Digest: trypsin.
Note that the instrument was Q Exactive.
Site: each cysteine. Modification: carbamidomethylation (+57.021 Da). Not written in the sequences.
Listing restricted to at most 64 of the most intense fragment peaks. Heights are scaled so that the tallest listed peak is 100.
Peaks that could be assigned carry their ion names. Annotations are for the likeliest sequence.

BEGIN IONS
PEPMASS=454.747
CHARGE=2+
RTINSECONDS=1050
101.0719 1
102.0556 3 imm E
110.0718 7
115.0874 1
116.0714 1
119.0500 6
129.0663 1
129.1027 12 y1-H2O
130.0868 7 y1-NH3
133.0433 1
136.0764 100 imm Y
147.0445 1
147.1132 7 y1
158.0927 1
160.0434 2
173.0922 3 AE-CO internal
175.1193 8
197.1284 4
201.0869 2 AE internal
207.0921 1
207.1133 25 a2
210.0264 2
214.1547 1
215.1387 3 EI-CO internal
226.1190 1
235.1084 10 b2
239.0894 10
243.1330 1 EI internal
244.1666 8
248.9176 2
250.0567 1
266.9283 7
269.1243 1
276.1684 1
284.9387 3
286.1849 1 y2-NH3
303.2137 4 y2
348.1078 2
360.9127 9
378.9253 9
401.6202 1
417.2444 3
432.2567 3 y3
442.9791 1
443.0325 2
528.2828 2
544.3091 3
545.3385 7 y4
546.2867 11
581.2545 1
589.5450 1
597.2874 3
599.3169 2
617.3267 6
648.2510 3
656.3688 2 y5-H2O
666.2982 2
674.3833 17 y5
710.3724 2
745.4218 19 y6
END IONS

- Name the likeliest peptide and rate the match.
  1. YAEIERK | secure, 99%

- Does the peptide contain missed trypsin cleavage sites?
  1: after R6.